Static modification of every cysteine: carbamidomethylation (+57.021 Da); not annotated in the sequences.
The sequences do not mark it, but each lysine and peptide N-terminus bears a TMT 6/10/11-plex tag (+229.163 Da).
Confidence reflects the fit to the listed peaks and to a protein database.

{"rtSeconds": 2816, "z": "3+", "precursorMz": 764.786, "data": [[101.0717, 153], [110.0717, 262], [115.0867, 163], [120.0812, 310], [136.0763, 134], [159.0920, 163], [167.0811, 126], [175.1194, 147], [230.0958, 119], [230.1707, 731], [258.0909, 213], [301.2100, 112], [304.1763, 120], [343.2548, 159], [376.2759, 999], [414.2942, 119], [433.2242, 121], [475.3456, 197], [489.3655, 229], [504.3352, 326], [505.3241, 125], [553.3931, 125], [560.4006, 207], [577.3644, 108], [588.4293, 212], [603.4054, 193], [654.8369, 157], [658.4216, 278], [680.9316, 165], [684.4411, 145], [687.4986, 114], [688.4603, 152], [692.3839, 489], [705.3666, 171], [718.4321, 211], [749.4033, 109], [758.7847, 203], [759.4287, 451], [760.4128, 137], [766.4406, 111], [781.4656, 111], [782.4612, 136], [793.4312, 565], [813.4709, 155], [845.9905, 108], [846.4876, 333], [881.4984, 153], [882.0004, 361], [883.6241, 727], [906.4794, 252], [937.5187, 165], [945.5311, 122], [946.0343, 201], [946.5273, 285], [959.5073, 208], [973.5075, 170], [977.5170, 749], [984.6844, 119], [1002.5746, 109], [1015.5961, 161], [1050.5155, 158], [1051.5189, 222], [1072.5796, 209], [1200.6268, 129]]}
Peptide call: AEISEFAPPHTPVVLVK, almost certain, 98%
Chemical formula: C102[13C]8H176N22[15N]2O28
Monoisotopic mass: 2291.3295 Da
Bond coverage: 9 of 16
Protein's organism: Rattus norvegicus
Residues the ladder does not order: E2-F6, P8-H10, P12-V13
Labelled peaks: 376.2759 = y1, 475.3456 = y2, 588.4293 = y3, 687.4986 = y4, 883.6241 = y6, 658.4216 = y10^2, 301.2100 = b1, 906.4794 = b6, 977.5170 = b7, 654.8369 = b10^2, 705.3666 = b11^2, 959.5073 = b7-H2O, 758.7847 = precursor-H2O^3, 433.2242 = int. PPHT, 110.0717 = immonium H, 120.0812 = immonium F, 230.1707 = intact tag
Probable second peptide in the scan: AIYDTPCIQAESDKWQQALK [z=4] - 414.2942 = b2, 560.4006 = y3, 688.4603 = y4, 692.3839 = b4, 793.4312 = b5, 1050.5155 = b7

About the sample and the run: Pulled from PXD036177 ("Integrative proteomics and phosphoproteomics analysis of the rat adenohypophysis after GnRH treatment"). The biological material was derived from Rattus norvegicus. Experimental condition: material: adenohypophysis; multiplexed conditions: negative control and GnRH (gonadorelin) treated. Digestion of the proteins employed trypsin. Spectra were acquired by HCD fragmentation; the instrument was Q Exactive HF.